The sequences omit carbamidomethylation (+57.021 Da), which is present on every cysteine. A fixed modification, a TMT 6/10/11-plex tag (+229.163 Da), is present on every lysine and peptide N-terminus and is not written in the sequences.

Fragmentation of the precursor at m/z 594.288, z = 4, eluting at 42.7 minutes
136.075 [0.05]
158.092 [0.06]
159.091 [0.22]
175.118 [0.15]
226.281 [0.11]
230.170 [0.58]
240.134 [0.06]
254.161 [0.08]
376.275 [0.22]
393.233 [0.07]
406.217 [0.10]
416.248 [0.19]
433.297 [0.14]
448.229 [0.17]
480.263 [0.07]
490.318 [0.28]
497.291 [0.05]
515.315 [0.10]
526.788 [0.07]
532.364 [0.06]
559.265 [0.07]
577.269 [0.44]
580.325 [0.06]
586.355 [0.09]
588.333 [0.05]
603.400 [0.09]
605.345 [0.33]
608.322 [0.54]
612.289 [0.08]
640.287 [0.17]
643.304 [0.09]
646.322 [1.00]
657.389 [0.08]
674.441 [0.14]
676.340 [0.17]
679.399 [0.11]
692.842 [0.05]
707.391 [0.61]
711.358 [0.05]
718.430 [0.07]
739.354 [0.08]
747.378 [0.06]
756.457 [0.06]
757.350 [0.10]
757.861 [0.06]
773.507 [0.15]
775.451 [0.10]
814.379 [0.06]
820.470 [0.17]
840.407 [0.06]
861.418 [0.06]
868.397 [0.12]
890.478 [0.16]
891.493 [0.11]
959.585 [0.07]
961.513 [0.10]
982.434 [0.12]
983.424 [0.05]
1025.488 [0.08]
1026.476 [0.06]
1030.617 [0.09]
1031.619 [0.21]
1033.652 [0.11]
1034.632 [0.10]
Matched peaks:
158.092: y1-NH3
159.091: W immonium
175.118: y1
230.170: whole tag
448.229: y3
559.265: y4-H2O
577.269: y4
640.287: int PRPCE
643.304: b9^2
646.322: b4
676.340: y5
692.842: b10^2
739.354: int PRPCEV
747.378: y6
757.350: b11^2
814.379: b12^2
861.418: y7
Potential peptides:
  EATDPRPCEVENAVESWR - near certain, 99%
Chemical formula: C97[13C]4H157N28[15N]O35S
Theoretical neutral mass: 2373.1222 Da
Intensity explained: 37%
Bonds covered: 9 of 17
Measured neutral mass: 2373.123 Da
Stretches of unproven order: E1-D4, P5-E9, S16-W17

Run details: The sample was taken from Homo sapiens. The study examines how the kinase MST4 drives osteosarcoma cell proliferation. SaOS-2 osteosarcoma cells overexpressing MST4 were compared with empty-vector control cells (three dish replicates each) by TMT-labelled quantitative proteomics, with follow-up PRM validation and siRNA knockdown of candidate proteins. enzyme=trypsin. Fragmentation: HCD; instrument: Orbitrap Fusion.